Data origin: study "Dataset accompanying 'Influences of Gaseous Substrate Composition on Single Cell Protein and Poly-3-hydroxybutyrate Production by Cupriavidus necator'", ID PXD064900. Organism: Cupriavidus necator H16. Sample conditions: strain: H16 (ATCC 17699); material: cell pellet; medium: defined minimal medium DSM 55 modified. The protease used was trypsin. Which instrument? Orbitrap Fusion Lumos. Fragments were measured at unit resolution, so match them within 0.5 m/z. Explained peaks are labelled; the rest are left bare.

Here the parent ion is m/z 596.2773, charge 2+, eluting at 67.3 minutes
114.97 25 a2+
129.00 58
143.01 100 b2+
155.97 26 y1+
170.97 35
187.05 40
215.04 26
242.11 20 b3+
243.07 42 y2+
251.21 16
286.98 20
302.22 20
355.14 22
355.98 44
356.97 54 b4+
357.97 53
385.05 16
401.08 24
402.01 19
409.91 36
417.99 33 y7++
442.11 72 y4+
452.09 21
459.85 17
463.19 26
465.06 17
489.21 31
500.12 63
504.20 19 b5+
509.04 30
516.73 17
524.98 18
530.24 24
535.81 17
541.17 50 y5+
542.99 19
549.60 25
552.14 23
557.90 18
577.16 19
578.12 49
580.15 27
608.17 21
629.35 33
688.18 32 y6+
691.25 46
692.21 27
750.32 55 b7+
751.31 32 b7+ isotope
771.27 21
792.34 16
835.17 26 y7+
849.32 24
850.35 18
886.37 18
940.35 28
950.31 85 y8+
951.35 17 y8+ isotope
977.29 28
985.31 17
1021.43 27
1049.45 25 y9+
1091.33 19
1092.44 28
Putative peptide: AAVDFM[Oxidation]VAQSH, probability 99%
Precursor mass error: +0.9 ppm; Explained intensity: 36%; Precursor neutral mass: 1190.540 Da